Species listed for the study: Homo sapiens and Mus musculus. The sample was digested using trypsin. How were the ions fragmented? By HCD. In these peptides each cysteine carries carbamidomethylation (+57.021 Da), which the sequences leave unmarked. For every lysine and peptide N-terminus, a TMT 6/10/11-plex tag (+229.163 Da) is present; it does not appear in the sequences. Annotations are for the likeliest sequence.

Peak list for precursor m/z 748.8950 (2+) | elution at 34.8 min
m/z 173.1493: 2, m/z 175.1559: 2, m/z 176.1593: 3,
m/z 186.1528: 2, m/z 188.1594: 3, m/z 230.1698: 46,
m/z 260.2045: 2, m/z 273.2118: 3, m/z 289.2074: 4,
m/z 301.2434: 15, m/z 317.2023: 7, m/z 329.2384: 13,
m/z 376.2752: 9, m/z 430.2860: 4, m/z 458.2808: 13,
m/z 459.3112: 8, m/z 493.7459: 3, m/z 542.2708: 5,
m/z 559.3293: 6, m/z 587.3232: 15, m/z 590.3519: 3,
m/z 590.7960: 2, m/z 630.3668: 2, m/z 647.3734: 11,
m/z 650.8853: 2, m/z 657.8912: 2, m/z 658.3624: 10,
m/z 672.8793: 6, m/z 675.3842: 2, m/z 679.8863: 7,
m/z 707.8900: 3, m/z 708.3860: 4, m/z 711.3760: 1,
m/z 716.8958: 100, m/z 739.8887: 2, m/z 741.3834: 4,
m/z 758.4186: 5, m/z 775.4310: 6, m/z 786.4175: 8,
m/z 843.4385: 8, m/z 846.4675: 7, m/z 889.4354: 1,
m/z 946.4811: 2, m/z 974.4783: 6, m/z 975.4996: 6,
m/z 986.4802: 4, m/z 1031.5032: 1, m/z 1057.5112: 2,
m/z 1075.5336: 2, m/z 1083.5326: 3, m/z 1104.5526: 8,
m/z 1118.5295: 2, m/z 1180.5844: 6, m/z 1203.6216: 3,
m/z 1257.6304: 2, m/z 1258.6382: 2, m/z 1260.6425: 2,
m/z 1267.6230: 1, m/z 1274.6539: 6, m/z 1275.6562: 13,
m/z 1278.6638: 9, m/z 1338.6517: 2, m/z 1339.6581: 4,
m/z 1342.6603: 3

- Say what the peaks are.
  {"precursor-CH4SO(2+)": 716.90, "whole tag": 230.17, "b3": 587.32, "a1": 301.24, "b1": 329.24, "b2": 458.28, "y4-CH4SO": 647.37, "b4": 658.36, "y1": 376.28, "y2-CH4SO": 459.31, "b5": 786.42, "b6": 843.44, "y8-CH4SO": 1104.55, "y6-CH4SO": 846.47, "b7": 974.48, "a3": 559.33, "y5-CH4SO": 775.43, "a5": 758.42, "a2": 430.29, "y3-CH4SO": 590.35, "b8-CH4SO": 1057.51, "a4": 630.37, "a7": 946.48, "precursor-H2O(2+)": 739.89, "y4": 711.38}

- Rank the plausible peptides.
  VEEAQGMM(ox)K, highly likely